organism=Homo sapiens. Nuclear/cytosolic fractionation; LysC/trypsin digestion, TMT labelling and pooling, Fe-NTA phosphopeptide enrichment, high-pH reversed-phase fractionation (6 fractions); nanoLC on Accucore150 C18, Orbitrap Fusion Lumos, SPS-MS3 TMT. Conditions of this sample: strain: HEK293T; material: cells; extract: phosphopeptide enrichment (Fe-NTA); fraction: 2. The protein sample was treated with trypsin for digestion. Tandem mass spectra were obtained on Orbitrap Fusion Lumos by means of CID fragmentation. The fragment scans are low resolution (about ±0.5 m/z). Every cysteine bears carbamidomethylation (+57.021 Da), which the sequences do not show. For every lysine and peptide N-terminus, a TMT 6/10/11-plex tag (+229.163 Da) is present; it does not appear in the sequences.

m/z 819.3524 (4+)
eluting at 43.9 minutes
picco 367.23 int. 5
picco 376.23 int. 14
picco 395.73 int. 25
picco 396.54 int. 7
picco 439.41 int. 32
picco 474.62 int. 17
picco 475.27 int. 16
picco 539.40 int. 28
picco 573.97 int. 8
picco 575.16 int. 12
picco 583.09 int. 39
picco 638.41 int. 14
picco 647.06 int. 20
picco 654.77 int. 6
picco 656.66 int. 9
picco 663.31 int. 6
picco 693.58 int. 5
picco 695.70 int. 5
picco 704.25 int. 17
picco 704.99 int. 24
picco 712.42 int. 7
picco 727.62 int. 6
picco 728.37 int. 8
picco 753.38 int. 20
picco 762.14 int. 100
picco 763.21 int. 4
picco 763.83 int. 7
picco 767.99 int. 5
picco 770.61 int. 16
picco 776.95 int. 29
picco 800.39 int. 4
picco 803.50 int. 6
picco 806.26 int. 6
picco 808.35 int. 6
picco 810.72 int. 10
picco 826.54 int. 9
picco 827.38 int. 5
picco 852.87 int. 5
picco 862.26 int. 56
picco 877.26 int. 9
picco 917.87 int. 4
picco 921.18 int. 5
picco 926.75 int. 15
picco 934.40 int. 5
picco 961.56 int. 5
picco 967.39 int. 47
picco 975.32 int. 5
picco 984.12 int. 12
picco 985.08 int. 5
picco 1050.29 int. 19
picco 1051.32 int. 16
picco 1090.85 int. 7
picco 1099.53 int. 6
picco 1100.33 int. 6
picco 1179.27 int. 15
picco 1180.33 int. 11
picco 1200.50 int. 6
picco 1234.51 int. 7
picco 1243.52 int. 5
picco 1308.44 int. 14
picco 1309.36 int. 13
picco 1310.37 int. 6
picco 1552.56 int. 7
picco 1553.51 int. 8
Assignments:
376.23 → y_1
367.23 → y_2²⁺
395.73 → y_3²⁺
439.41 → y_4²⁺
539.40 → y_6²⁺
583.09 → y_7²⁺
647.06 → y_8²⁺
704.25 → y_9²⁺
762.14 → y_10²⁺
826.54 → y_11²⁺
862.26 → y_12²⁺
575.16 → y_12³⁺
926.75 → y_13²⁺
984.12 → y_14²⁺
656.66 → y_14³⁺
806.26 → b_4
921.18 → b_5
1050.29 → b_6
1179.27 → b_7
1308.44 → b_8
1552.56 → b_10
776.95 → b_10²⁺
934.40 → b_13²⁺
1099.53 → b_16²⁺
852.87 → y_12-H2O²⁺
877.26 → b_12²⁺ or y_4
1051.32 → b_6 13C
1180.33 → b_7 13C
1309.36 → b_8 13C
1553.51 → b_10 13C
Sequence: LS[Phospho]S[Phospho]EDEEEDEAEDDQSEASGKK
Chance of being right: 0.99
Other contenders: none close
Error: -4.2 ppm | Matched intensity: 64% | Cleavages seen: 17 of 21 | Source protein: Neuroguidin (NGDN, Q8NEJ9) | Residues: 141-162 | Residues whose order the peaks leave open: L1-E4, E17-A18